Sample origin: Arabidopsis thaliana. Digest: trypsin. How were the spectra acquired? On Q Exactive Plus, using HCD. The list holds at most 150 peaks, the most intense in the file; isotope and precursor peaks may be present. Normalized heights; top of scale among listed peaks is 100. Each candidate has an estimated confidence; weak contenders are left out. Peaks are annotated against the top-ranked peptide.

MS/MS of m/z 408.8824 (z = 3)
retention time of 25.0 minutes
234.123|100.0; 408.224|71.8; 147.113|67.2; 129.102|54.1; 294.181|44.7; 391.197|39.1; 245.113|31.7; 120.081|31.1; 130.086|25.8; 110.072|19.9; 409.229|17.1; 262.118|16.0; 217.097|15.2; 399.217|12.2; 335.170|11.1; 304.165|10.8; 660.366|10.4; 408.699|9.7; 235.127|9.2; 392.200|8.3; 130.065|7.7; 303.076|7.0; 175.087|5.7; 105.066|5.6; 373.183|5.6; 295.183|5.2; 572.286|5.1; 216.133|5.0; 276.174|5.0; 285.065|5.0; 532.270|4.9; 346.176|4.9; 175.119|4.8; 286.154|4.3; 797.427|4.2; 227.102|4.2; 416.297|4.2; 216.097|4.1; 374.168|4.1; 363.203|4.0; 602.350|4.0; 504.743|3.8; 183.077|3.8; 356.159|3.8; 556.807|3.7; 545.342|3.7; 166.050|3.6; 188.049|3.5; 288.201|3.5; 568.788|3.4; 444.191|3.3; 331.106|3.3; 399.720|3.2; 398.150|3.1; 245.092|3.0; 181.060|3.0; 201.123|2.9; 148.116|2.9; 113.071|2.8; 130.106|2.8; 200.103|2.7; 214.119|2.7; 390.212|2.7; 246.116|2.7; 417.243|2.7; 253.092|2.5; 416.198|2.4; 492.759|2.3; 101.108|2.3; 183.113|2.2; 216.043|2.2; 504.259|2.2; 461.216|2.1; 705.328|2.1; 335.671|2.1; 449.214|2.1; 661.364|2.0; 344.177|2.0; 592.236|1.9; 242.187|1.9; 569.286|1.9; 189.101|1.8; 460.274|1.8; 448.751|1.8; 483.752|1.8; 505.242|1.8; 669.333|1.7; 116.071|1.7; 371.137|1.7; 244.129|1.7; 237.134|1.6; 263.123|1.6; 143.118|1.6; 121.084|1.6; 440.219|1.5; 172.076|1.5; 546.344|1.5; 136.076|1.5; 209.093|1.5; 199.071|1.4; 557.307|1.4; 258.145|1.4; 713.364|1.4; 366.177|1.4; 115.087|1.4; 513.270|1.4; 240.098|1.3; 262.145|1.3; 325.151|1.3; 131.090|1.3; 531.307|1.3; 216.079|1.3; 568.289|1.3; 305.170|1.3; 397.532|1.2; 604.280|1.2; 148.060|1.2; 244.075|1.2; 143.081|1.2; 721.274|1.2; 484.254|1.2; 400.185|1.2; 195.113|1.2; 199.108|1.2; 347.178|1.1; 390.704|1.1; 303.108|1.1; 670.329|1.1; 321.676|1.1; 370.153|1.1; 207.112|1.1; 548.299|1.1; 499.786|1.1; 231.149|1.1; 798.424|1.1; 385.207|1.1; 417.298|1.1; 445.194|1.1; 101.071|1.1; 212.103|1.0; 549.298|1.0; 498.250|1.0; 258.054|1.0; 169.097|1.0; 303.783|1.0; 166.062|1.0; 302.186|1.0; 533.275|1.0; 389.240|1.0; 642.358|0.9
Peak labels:
mz,ion
147.113,y1
129.102,y1-H2O
130.086,y1-NH3
110.072,immonium H
399.217,y6²⁺
660.366,y5
797.427,y6
416.297,y3
183.077,b2-NH3
545.342,y4
568.788,y9-NH3²⁺
399.720,y6²⁺ iso1
148.116,y1 iso1
130.106,y1-H2O iso1
200.103,b2
390.212,y6-H2O²⁺
101.108,immonium K
661.364,y5 iso1
569.286,y9-NH3²⁺ iso1
448.751,y7²⁺
546.344,y4 iso1
366.177,int(EVH)
513.270,y8²⁺
131.090,y1-NH3 iso1
390.704,y6-NH3²⁺
798.424,y6 iso1
417.298,y3 iso1
101.071,immonium Q
642.358,y5-H2O
Candidate: AQEVHDELRK
Est. probability: 0.99
Mods: none; Calculated monoisotopic mass: 1223.6258 Da; Mass error: -0.4 ppm; Explained intensity: 27%; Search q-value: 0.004; Species: Arabidopsis thaliana; Stretches of unproven order: A1-Q2, L8-R9